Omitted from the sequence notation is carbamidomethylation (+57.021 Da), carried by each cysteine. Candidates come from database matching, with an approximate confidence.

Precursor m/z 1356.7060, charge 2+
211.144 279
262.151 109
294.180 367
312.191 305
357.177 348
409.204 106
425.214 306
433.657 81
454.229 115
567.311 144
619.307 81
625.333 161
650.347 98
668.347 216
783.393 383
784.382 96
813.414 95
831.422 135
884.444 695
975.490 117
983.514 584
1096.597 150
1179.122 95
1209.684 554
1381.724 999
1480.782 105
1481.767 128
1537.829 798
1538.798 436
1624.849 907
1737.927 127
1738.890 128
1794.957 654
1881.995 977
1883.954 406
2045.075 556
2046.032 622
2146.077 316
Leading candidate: LGADPLTYSGLSGVGDLIVTGTSIYSR
Chance of being right: 0.99
Calculated monoisotopic mass: 2711.4018 Da
Precursor error: -1.6 ppm
Explained intensity: 82%
Bond coverage: 19 of 26
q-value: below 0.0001
Measured neutral mass: 2711.397 Da
Order taken from the database: L1-D4, G15-D16, G21-T22, S23-I24, S26-R27
Peak annotations: 211.144 internal-PL, 262.151 y2, 294.180 internal-PLT-H2O, 312.191 internal-PLT, 357.177 b4, 425.214 y3, 454.229 b5, 567.311 b6, 619.307 internal-PLTYSG, 625.333 y5, 650.347 b7-H2O, 783.393 y7, 813.414 b8-H2O, 831.422 b8, 884.444 y8, 975.490 b10, 983.514 y9, 1096.597 y10, 1209.684 y11, 1381.724 y13, 1480.782 y14, 1537.829 y15, 1624.849 y16, 1737.927 y17, 1794.957 y18, 1881.995 y19, 2045.075 y20, 2146.077 y21

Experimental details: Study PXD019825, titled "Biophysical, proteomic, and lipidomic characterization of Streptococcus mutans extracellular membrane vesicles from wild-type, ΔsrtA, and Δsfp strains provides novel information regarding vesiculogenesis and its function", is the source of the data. Species: Streptococcus mutans serotype C. Experimental condition: material: cytoplasmic membrane; medium: Terleckyj defined medium; genotype: srtA deletion. Digestion enzyme: trypsin. Run on Q Exactive HF.